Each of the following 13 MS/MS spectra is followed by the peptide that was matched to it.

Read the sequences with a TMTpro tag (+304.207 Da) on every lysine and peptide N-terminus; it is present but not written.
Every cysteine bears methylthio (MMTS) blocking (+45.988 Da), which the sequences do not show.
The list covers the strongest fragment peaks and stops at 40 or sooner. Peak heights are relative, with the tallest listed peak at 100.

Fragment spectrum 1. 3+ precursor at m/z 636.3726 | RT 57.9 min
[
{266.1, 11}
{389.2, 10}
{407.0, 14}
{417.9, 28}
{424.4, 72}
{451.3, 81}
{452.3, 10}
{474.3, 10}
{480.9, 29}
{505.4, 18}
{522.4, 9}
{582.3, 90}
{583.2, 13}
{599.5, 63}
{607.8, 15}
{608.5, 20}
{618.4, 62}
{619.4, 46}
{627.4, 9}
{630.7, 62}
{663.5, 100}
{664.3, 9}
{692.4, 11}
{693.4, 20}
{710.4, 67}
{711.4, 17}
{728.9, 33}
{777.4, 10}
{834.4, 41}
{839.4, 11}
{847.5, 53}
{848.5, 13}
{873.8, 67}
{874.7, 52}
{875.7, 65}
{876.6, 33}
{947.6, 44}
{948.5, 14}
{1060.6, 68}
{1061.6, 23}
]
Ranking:
1) ASSNLGIIHQMK (confidence 0.99)
Modifications: only the fixed ones; Intensity explained: 69%; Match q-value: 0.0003; Organism: Homo sapiens; Observed mass: 1906.096 Da; Residues whose order the peaks leave open: A1-L5
Annotation:
y1	451.3
y2	582.3
y3	710.4
y4	847.5
y4++	424.4
y5++	480.9
b5	777.4
b5++	389.2
b6	834.4
b6++	417.9
b7	947.6
b7++	474.3
b8	1060.6
b9++	599.5
b10++	663.5
b11++	728.9
y3-H2O	692.4
y3-NH3	693.4
parent-H2O+++	630.7
y1 M+1	452.3
y2 M+1	583.2
y3 M+1	711.4
y4 M+1	848.5
b7 M+1	948.5
b8 M+1	1061.6

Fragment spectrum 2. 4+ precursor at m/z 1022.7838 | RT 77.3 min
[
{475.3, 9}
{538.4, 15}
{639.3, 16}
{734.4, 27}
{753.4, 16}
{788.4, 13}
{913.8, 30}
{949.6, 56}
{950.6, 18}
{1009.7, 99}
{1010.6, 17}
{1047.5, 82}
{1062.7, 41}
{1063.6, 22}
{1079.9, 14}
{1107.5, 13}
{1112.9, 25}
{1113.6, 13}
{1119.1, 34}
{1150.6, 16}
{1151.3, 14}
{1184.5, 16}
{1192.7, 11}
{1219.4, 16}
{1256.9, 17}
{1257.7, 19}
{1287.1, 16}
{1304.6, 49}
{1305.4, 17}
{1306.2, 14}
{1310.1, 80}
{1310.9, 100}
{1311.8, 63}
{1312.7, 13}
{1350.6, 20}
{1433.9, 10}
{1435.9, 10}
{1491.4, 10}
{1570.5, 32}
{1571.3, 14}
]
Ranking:
1) QGEDNSTAQDTEELEKEIREDLPVNTSK (confidence 0.90)
Modifications: only the fixed ones; Intensity explained: 60%; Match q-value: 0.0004; Organism: Homo sapiens; Observed mass: 4087.106 Da; Residues whose order the peaks leave open: G2-D4, N5-A8, Q9-D10, T11-K16, E17-D21, S27-K28
Annotation:
y2	538.4
y3	639.3
y4	753.4
y6	949.6
y6++	475.3
y7	1062.7
y18+++	913.8
y20++	1491.4
y24+++	1119.1
y27+++	1219.4
b4	734.4
b8	1107.5
b10	1350.6
b16++	1192.7
b21+++	1009.7
b22++	1570.5
b22+++	1047.5
b23+++	1079.9
b25+++	1150.6
b18-H2O++	1304.6
b24+++ or y24-H2O+++	1112.9
y6 M+1	950.6
y7 M+1	1063.6

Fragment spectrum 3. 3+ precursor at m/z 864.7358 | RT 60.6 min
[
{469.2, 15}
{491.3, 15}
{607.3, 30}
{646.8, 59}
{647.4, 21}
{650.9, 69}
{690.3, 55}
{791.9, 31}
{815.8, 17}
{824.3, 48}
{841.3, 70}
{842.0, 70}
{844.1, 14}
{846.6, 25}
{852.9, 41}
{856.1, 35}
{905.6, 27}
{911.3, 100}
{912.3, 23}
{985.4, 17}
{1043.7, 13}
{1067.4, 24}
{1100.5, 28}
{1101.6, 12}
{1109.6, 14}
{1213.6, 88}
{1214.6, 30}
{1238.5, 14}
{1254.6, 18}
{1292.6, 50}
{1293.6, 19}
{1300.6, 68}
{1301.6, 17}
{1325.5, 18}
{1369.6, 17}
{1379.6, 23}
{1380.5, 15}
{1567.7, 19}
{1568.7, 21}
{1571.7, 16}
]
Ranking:
1) DTTSFEDISPQGVSDDSSTGSR (confidence 0.90)
Modifications: only the fixed ones; Intensity explained: 69%; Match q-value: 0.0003; Organism: Homo sapiens; Observed mass: 2591.186 Da; Residues whose order the peaks leave open: D1-E6, P10-Q11, D15-S17, S18-R22
Annotation:
y8	824.3
y9	911.3
y11	1067.4
y13	1292.6
y13++	646.8
y14	1379.6
y14++	690.3
b6	985.4
b7	1100.5
b8	1213.6
b8++	607.3
b9	1300.6
b9++	650.9
b12++	791.9
b13++	841.3
b17++	1043.7
a10	1369.6
y9 M+1	912.3
b7 M+1	1101.6
b8 M+1	1214.6
y13 M+1	1293.6
b9 M+1	1301.6
y14 M+1	1380.5

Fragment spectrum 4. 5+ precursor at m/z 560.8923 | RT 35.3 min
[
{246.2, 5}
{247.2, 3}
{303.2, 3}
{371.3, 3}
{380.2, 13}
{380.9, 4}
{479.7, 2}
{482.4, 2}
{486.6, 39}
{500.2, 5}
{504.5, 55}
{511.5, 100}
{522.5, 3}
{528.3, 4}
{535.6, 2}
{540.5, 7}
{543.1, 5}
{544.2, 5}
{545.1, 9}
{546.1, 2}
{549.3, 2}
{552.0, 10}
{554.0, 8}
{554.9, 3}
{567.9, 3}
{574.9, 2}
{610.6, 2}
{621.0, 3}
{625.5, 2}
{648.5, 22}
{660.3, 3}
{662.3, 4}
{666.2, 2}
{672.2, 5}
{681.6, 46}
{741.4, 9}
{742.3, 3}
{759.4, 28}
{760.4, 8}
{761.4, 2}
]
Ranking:
1) KQVDSEHMHQNVPTEEQR (confidence 0.90)
Modifications: only the fixed ones; Intensity explained: 40%; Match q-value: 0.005; Organism: Homo sapiens; Observed mass: 2799.425 Da; Residues whose order the peaks leave open: K1-Q10, N11-V12, T14-E16, Q17-R18
Annotation:
y2	303.2
y5	662.3
y6	759.4
y6++	380.2
y8++	486.6
b12+++	681.6
y4-NH3	544.2
y6-H2O	741.4
b6++ or b11+++	648.5
y6 M+1	760.4

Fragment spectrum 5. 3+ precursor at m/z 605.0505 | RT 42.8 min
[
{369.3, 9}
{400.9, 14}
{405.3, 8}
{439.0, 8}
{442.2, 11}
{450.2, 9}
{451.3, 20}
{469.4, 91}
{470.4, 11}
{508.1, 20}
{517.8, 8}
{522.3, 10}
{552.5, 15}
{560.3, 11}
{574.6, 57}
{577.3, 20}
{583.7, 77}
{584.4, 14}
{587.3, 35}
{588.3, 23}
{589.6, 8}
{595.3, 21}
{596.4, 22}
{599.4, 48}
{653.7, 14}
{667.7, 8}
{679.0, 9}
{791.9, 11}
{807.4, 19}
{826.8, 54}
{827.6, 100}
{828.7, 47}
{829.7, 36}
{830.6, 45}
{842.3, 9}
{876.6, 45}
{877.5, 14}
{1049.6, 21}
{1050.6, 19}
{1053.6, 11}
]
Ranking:
1) KAEPLASGK (confidence 0.99)
Modifications: only the fixed ones; Intensity explained: 33%; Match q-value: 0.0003; Organism: Homo sapiens; Observed mass: 1812.130 Da; Residues whose order the peaks leave open: A2-E3
Annotation:
y1	451.3
y3	595.3
y6	876.6
y6++	439.0
b1++	369.3
b3++	469.4
b4++	517.8
b5++	574.6
b7++	653.7
parent-H2O+++	599.4
y6 M+1	877.5

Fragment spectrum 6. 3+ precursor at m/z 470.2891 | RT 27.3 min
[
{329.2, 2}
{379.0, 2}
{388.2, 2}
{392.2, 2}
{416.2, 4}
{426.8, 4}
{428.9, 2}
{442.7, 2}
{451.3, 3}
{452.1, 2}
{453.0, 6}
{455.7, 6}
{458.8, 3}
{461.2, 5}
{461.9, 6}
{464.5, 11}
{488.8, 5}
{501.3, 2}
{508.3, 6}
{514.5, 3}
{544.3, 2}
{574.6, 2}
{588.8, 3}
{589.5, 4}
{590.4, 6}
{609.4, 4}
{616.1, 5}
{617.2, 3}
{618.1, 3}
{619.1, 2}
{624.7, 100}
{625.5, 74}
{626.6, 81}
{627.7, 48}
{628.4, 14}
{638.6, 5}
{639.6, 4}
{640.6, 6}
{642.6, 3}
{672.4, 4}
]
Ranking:
1) GRPGQTGK (confidence 0.90)
Modifications: only the fixed ones; Intensity explained: 6%; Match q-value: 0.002; Organism: Homo sapiens; Observed mass: 1407.845 Da; Residues whose order the peaks leave open: G1-G4, G7-K8
Annotation:
y2	508.3
y3	609.4
b4	672.4
parent-H2O+++	464.5

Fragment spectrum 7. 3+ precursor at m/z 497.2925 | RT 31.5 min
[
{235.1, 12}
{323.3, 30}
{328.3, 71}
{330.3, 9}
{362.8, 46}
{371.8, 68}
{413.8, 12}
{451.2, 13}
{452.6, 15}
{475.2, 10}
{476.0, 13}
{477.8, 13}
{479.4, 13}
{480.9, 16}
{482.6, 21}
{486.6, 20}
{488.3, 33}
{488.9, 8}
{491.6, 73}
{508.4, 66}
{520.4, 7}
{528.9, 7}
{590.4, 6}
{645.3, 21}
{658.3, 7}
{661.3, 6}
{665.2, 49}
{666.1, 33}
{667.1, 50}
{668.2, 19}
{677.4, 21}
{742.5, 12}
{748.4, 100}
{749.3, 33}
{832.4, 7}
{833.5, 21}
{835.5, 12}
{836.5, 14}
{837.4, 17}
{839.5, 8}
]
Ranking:
1) EATAAPHGK (confidence 0.99)
Modifications: only the fixed ones; Intensity explained: 36%; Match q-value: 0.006; Organism: Homo sapiens; Observed mass: 1488.856 Da; Residues whose order the peaks leave open: A2-A4, G8-K9
Annotation:
y2	508.4
y3	645.3
y4	742.5
y4++	371.8
y8++	528.9
b4	677.4
b5	748.4
b4-H2O++	330.3
y3++ or y7-H2O+++	323.3
b5 M+1	749.3

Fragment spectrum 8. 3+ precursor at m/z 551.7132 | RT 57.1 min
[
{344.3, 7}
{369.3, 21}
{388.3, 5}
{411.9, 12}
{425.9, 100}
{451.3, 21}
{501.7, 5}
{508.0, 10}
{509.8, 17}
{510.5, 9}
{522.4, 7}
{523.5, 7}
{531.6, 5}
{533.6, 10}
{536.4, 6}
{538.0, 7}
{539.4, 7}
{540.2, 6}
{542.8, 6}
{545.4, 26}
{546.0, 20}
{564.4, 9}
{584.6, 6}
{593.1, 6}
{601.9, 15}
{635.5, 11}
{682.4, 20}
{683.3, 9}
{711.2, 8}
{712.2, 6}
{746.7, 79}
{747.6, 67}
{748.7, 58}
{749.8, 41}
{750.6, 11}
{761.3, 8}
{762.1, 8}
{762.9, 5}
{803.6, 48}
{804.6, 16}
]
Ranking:
1) KIPAALK (confidence 0.99)
Modifications: only the fixed ones; Intensity explained: 38%; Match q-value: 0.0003; Organism: Homo sapiens; Observed mass: 1652.118 Da; Residues whose order the peaks leave open: P3-A4
Annotation:
y1	451.3
y2	564.4
y3	635.5
y5	803.6
b1++	369.3
b2++	425.9
b4++	509.8
b5++	545.4
b6++	601.9
y5 M+1	804.6

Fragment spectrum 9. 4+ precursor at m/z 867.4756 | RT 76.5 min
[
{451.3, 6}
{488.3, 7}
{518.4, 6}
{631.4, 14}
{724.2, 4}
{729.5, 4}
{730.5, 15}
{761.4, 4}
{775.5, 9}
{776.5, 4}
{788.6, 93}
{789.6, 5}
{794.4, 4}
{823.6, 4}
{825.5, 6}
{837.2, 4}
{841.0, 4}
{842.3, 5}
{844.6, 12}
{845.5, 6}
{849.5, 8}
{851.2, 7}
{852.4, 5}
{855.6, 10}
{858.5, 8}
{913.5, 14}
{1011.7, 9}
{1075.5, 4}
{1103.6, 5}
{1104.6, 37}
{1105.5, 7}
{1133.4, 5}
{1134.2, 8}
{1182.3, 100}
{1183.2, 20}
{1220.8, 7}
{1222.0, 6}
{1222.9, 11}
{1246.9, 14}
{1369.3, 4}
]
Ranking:
1) NVIVNMEPPPQTVAELVGKPSHQMSR (confidence 0.90)
Modifications: only the fixed ones; Intensity explained: 62%; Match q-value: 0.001; Organism: Homo sapiens; Observed mass: 3465.873 Da; Residues whose order the peaks leave open: N1-V2, P8-K19, P20-R26
Annotation:
y7	842.3
y19++	1182.3
y19+++	788.6
y20++	1246.9
y22++	1369.3
b2	518.4
b3	631.4
b4	730.5
b5	844.6
b7	1104.6
b5 M+1	845.5
b7 M+1	1105.5

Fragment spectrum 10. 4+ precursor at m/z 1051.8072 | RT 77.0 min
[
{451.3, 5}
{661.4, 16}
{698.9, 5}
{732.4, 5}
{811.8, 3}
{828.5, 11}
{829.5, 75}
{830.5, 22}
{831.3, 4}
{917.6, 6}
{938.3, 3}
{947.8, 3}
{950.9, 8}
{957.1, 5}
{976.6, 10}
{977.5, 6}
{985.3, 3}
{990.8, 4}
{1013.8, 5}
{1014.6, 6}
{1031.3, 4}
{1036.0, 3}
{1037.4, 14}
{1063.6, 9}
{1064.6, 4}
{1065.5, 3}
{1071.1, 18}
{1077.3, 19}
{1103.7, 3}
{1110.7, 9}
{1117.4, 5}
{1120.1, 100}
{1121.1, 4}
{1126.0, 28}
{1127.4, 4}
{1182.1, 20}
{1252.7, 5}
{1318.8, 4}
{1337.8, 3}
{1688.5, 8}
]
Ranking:
1) FQDHQDHALLLSTTDVPASESATVTSATFPAPIK (confidence 0.90)
Modifications: only the fixed ones; Intensity explained: 73%; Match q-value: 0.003; Organism: Homo sapiens; Observed mass: 4203.200 Da; Residues whose order the peaks leave open: F1-L9, L10-V16, P17-T28, P32-I33
Annotation:
y1	451.3
y3	661.4
y4	732.4
y5	829.5
y6	976.6
b9++	698.9
b16++	1063.6
b29++	1688.5
b29+++	1126.0
y10-H2O	1318.8
b27-H2O+++	1037.4
b29-H2O+++	1120.1
b28-H2O+++ or b28-NH3+++	1071.1
b19-H2O++ or b31+++	1182.1
y5 M+1	830.5
y6 M+1	977.5

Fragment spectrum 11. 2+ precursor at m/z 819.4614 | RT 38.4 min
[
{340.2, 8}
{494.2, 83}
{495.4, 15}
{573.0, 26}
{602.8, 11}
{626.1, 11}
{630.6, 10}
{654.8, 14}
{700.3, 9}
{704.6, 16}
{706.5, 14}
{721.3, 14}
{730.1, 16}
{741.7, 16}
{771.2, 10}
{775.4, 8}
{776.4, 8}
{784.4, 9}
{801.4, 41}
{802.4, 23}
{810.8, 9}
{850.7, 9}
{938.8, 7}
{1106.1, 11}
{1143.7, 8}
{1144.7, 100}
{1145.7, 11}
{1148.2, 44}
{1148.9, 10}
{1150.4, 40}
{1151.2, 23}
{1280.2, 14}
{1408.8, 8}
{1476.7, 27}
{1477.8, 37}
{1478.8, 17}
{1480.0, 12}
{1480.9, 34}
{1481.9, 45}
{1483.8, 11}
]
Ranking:
1) EKYDYVGR (confidence 0.85)
2) something else (confidence 0.15)
Modifications: only the fixed ones; Intensity explained: 29%; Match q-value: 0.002; Organism: Homo sapiens; Observed mass: 1636.908 Da; Residues whose order the peaks leave open: K2-D4, Y5-R8
Annotation:
y4	494.2
y7++	602.8
b4	1144.7
b4++	573.0
y4 M+1	495.4
b4 M+1	1145.7

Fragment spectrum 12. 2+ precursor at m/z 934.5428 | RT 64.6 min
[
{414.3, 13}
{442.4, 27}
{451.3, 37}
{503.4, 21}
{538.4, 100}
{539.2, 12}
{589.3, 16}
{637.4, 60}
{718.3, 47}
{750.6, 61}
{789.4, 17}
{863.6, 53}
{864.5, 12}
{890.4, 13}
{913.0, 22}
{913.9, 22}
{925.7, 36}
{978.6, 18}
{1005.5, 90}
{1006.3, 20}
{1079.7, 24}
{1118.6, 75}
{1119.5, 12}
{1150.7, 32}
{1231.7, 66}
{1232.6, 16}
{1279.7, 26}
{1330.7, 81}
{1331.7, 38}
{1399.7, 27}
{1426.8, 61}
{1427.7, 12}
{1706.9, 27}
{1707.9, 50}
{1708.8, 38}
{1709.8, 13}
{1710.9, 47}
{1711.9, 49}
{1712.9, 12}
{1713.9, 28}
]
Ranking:
1) HFEATDILVSK (confidence 0.99)
Modifications: only the fixed ones; Intensity explained: 79%; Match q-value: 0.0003; Organism: Homo sapiens; Observed mass: 1867.071 Da; Residues whose order the peaks leave open: none
Annotation:
y1	451.3
y2	538.4
y3	637.4
y4	750.6
y5	863.6
y6	978.6
y7	1079.7
y8	1150.7
y9	1279.7
y10	1426.8
b1	442.4
b2	589.3
b3	718.3
b4	789.4
b5	890.4
b6	1005.5
b6++	503.4
b7	1118.6
b8	1231.7
b9	1330.7
b10-H2O	1399.7
a1	414.3
parent-H2O++	925.7
y2 M+1	539.2
y5 M+1	864.5
b6 M+1	1006.3
b7 M+1	1119.5
b8 M+1	1232.6
b9 M+1	1331.7
y10 M+1	1427.7

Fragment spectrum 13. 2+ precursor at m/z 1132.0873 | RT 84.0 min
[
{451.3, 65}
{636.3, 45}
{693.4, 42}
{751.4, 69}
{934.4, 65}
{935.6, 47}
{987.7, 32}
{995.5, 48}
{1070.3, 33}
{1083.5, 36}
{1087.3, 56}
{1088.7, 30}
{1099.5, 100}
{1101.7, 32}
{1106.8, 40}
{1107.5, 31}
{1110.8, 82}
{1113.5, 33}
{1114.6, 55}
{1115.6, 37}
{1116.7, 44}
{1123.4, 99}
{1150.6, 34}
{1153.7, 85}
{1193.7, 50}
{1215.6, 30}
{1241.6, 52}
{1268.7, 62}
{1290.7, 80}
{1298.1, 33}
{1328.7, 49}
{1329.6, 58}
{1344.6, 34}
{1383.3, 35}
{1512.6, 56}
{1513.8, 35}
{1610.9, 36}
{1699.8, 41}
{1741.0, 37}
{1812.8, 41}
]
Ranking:
1) AFLDEDDMSLEEIK (confidence 0.99)
Modifications: only the fixed ones; Intensity explained: 42%; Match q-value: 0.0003; Organism: Homo sapiens; Observed mass: 2262.160 Da; Residues whose order the peaks leave open: A1-F2, E5-D6, L10-E11
Annotation:
y1	451.3
y3	693.4
y7	1153.7
y8	1268.7
y10	1512.6
y12	1741.0
b3	636.3
b4	751.4
b6	995.5
b8	1241.6
b9	1328.7
b12	1699.8
b13	1812.8
parent-H2O++	1123.4
y10 M+1	1513.8

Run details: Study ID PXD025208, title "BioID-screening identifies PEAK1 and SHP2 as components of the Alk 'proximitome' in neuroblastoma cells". The sample comes from Homo sapiens. The study used BioID proximity labelling to identify proteins near the receptor tyrosine kinase ALK in neuroblastoma cells. Cells expressing inducible ALK-BirA* fusions were stimulated with ALKAL ligands with or without the ALK inhibitor lorlatinib. Biotinylated proteins were pulled down and quantified by TMT multiplexing. The sample: strain: neuroblastoma cell line expressing inducible ALK-BirA*; material: cells; extract: streptavidin pull-down of biotinylated proteins. The proteins were cleaved with trypsin. Fragment spectra were generated by CID and measured on Orbitrap Fusion Lumos. Expect fragment mass errors of up to 0.5 m/z.